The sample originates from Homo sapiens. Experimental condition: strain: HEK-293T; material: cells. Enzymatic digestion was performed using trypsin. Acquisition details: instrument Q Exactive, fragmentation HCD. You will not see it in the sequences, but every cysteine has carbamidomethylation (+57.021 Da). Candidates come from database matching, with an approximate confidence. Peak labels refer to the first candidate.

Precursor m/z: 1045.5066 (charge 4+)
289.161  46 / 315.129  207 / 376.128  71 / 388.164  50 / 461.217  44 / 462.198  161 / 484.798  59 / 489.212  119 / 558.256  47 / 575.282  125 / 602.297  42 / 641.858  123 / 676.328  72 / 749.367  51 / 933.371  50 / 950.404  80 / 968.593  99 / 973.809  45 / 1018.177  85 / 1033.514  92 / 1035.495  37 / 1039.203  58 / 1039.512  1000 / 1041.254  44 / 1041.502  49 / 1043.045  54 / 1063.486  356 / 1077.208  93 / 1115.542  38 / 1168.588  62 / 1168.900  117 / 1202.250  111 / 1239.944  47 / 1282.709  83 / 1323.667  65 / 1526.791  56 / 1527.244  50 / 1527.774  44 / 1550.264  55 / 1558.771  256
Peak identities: 289.16 (y2), 315.13 (b3), 376.13 (TCN internal), 388.16 (CNI internal), 462.20 (b4), 484.80 (y8++), 489.21 (LTCN internal), 558.26 (b5-NH3), 575.28 (b5), 641.86 (y11++), 676.33 (b6), 933.37 (b8-NH3), 950.40 (b8), 968.59 (y8), 1035.50 (a9), 1039.51 (y28+++), 1041.25 (prec-NH3++++), 1041.50 (prec-NH3++++ iso1), 1043.05 (y18++), 1063.49 (b9), 1077.21 (y29+++), 1202.25 (y32+++), 1239.94 (y33+++), 1282.71 (y11), 1323.67 (y23++), 1526.79 (y13), 1550.26 (y28-NH3++), 1558.77 (y28++)
Sequences that fit: {"NAEFLTCNIPTSNASNNM[+15.9949]VTTEKVEN[+0.9840]GQEPVIKLENR": 0.85}
Chemical formula: C174H284N50O65S2
Calculated monoisotopic mass: 4177.9896 Da
Bonds covered: 12 of 36
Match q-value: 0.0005
Protein match: Double-stranded RNA-specific adenosine deaminase (ADAR, P55265)
Location: 386-422
Species: Homo sapiens
Residues whose order the peaks leave open: N1-E3, C7-N8, P10-A14, S15-V19, T20-V24, E25-N26, G27-E29, P30-E35, N36-R37